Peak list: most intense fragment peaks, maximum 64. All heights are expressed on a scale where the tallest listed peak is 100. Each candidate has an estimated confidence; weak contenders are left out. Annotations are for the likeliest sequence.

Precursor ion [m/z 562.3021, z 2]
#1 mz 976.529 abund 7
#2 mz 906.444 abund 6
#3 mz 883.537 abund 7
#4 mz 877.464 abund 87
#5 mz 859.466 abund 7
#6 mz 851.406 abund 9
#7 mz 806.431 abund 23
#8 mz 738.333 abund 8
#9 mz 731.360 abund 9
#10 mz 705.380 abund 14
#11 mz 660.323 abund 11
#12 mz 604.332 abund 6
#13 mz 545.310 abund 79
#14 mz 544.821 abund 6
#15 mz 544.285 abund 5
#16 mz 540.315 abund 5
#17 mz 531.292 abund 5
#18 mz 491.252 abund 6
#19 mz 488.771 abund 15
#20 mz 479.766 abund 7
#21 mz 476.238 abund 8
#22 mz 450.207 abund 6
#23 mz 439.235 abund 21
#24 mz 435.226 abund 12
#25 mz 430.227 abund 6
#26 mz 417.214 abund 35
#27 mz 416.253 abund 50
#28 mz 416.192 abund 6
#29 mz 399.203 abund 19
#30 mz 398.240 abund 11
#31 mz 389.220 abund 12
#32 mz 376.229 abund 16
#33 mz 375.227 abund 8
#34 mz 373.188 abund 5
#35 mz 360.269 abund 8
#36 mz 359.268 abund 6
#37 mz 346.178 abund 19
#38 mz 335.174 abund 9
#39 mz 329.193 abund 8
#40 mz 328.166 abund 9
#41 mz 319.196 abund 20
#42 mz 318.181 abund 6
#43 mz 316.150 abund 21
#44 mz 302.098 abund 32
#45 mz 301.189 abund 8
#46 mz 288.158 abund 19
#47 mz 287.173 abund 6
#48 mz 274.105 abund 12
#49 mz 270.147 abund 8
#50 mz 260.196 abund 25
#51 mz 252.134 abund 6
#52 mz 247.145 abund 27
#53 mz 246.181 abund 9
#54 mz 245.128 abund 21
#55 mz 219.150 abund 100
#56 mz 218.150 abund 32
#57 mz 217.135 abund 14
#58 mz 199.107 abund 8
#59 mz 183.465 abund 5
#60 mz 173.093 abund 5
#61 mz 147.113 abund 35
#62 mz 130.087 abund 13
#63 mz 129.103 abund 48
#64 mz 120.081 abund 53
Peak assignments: y(1) +K (147.113), y(2) +A (218.150), y(4) +EE (476.238), y(5) +K (604.332), y(6) +T (705.380), y(7) +T (806.431), y(8) +A (877.464), y(8)^2 (439.235), y(9) +V (976.529), y(9)^2 (488.771), b(2) +FV (247.145), b(3) +A (318.181), y(1)-H2O (129.103), y(1)-NH3 (130.087), y(8)-H2O^2 (430.227), y(9)-H2O^2 (479.766), a(2) (219.150), internal-AT (173.093), immonium F (120.081)
Best hit: FVATTKEEAK - very likely
Modifications: none
Calculated mass: 1122.5921 Da
Precursor error: -2.2 ppm
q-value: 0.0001
Order taken from the database: none

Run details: Species listed for the study: Nitratidesulfovibrio vulgaris str. Hildenborough and Methanococcus maripaludis S2. The digesting enzyme was trypsin. Measured on Orbitrap Exploris 480 (HCD).